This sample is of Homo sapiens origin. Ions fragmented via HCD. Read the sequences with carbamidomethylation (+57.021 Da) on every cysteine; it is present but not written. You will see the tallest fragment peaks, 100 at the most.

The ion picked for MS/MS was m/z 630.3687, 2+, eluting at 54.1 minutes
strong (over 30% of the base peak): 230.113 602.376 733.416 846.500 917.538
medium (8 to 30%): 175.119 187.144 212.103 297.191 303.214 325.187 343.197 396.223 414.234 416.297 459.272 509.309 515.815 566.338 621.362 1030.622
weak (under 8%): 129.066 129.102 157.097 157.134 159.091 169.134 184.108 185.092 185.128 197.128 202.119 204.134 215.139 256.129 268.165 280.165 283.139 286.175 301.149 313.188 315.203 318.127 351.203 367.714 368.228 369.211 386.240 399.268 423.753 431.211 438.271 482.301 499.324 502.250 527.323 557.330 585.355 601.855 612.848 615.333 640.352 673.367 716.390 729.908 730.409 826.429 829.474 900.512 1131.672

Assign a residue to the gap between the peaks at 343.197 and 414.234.
gap=71.037; residue=alanine (A); residue mass=71.037

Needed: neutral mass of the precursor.
1258.723 Da. Working: subtract the proton mass 1.00728 from the m/z, then multiply by 2.

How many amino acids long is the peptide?
11 residues in total.

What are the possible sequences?
GATLALMWLKR (99%)

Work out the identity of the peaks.
b2 at 129.07 | internal LA-CO at 157.13 | Imm-W at 159.09 | y1 at 175.12 | internal LA at 185.13 | internal TL-CO at 187.14 | internal TL-H2O at 197.13 | a3 at 202.12 | b3-H2O at 212.10 | internal TL at 215.14 | b3 at 230.11 | internal ATL-H2O at 268.17 | internal ATL at 286.18 | y2 at 303.21 | a4 at 315.20 | internal MW at 318.13 | b4-H2O at 325.19 | b4 at 343.20 | a5 at 386.24 | b5-H2O at 396.22 | y3-NH3 at 399.27 | b5 at 414.23 | y3 at 416.30 | y6²⁺ at 423.75 | internal LMW at 431.21 | y7²⁺ at 459.27 | a6 at 499.32 | internal ALMW at 502.25 | b6-H2O at 509.31 | y8²⁺ at 515.82 | b6 at 527.32 | y9-H2O²⁺ at 557.33 | y9²⁺ at 566.34 | y4-NH3 at 585.36 | y10²⁺ at 601.86 | y4 at 602.38 | parent-H2O²⁺ at 621.36 | b7-H2O at 640.35 | y5-NH3 at 716.39 | y5 at 733.42 | b8-H2O at 826.43 | y6-NH3 at 829.47 | y6 at 846.50 | y7-NH3 at 900.51 | y7 at 917.54 | y8 at 1030.62 | y9 at 1131.67

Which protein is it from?
Glycolipid transfer protein (GLTP, Q9NZD2), residues 89 to 99.